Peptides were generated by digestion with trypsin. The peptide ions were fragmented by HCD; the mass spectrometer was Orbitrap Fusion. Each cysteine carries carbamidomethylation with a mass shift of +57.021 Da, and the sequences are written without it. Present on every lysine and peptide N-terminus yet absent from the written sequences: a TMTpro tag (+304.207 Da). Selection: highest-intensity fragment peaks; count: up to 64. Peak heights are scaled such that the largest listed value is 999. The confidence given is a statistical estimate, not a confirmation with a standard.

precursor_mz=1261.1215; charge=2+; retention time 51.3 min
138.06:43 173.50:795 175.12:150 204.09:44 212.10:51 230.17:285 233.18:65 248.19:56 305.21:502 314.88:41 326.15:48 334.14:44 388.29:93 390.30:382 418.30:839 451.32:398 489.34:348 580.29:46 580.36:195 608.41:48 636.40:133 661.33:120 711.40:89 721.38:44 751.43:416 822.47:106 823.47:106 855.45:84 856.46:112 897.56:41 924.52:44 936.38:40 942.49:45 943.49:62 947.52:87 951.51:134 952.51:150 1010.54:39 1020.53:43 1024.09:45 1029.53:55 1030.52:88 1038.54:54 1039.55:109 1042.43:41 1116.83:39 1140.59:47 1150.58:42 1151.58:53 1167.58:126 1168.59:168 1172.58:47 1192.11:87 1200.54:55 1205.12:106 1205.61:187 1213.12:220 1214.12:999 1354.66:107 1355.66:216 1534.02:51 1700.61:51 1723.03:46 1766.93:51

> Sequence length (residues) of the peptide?
The peptide has 18 residues.

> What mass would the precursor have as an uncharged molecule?
2520.228 Da. Working: subtract the proton mass 1.00728 from the m/z, then multiply by 2.

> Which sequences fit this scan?
IAFDAESEPNNSSGSMEK
Confidence: 99%
Alternatives: none close

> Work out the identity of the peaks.
451.32 y1; 580.36 y2; 711.40 y3; 855.45 y5; 942.49 y6; 1029.53 y7; 1354.66 y10; 418.30 b1; 489.34 b2; 636.40 b3; 751.43 b4; 822.47 b5; 951.51 b6; 1038.54 b7; 1167.58 b8; 1020.53 b7-H2O; 390.30 a1; 608.41 a3; 1010.54 a7; 326.15 internal PNN; 334.14 internal AFD; 305.21 tag ion; 823.47 b5 13C; 952.51 b6 13C; 1168.59 b8 13C